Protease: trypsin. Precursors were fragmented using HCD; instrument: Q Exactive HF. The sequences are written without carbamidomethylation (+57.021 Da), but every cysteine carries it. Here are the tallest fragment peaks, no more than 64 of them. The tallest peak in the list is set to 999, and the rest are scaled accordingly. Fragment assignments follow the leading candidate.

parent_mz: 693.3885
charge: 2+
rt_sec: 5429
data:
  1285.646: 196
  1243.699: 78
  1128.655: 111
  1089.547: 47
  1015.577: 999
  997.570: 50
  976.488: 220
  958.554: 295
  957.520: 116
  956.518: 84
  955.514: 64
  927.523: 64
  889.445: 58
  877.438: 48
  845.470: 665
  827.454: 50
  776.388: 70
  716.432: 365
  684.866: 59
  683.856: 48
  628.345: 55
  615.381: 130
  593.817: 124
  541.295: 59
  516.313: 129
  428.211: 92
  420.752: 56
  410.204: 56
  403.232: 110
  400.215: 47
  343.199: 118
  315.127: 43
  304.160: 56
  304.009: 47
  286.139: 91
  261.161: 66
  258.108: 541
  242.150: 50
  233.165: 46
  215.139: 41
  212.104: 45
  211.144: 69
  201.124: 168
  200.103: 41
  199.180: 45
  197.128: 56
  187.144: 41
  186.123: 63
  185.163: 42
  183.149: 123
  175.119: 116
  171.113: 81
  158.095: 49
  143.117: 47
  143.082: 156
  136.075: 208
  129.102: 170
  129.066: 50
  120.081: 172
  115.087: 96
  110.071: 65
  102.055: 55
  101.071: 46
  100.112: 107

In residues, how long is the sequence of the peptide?
Residue count: 13.

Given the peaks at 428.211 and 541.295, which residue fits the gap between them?
The gap equals 113.084 and corresponds to leucine or isoleucine (L/I), which has a residue mass of 113.084.

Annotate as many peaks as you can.
| m/z | ion |
|---|---|
| 102.055 | imm E |
| 115.087 | a2 |
| 143.082 | b2 |
| 143.117 | internal LG-CO |
| 158.095 | y1-NH3 |
| 171.113 | internal LG |
| 175.119 | y1 |
| 201.124 | internal TV |
| 258.108 | b3 |
| 286.139 | internal DLG |
| 304.160 | y2 |
| 400.215 | a5 |
| 403.232 | y3 |
| 410.204 | b5-H2O |
| 428.211 | b5 |
| 516.313 | y4 |
| 541.295 | b6 |
| 615.381 | y5 |
| 684.866 | precursor-NH3(2+) |
| 716.432 | y6 |
| 827.454 | y7-H2O |
| 845.470 | y7 |
| 958.554 | y8 |
| 997.570 | y9-H2O |
| 1015.577 | y9 |
| 1128.655 | y10 |
| 1243.699 | y11 |

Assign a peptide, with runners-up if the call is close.
1. AADLGLETVIVER (almost certain, 99%)

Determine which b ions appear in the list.
b2, b3, b5 and b6.

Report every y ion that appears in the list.
y1, y2, y3, y4, y5, y6, y7, y8, y9, y10 and y11.